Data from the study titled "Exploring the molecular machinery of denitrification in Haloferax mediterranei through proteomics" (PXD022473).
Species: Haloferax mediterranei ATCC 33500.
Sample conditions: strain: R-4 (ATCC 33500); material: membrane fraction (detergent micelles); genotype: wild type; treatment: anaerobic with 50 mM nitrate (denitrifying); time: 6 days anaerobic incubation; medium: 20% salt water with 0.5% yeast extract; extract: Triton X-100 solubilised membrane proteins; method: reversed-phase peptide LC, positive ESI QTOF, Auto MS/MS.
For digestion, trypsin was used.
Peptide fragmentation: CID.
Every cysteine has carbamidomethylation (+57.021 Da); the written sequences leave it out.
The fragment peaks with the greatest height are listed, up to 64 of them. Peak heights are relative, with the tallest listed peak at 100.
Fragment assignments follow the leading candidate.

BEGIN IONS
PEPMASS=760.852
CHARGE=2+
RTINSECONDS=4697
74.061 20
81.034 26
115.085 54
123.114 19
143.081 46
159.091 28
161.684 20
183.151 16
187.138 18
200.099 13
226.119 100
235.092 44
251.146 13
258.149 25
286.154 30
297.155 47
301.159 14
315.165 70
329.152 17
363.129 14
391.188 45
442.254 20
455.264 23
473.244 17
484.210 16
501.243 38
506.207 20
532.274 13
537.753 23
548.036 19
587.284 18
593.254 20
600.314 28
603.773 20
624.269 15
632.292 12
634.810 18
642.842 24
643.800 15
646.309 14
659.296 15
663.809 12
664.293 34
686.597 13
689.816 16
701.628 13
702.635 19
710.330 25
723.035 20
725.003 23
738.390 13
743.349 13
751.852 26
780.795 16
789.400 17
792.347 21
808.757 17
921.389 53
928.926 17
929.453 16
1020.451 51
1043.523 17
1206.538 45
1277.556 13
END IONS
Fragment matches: 115.09 (a1); 143.08 (b1); 159.09 (immonium W); 226.12 (b2-H2O); 235.09 (y2); 286.15 (internal WV); 297.16 (b3-H2O); 315.17 (b3); 391.19 (y3); 501.24 (b4); 593.25 (y5); 600.31 (b5); 603.77 (y10++); 634.81 (b11-H2O++); 643.80 (b11++); 664.29 (y6); 689.82 (y12++); 751.85 (parent-H2O++); 792.35 (y7); 921.39 (y8); 1020.45 (y9); 1206.54 (y10); 1277.56 (y11)
Putative IDs:
#1 (+43.01)-VTAWVEQASDRTD (prob. 90%)
PTMs: carbamylation on the N-terminus
Monoisotopic mass: 1519.6903 Da
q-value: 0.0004
Organism: Haloferax mediterranei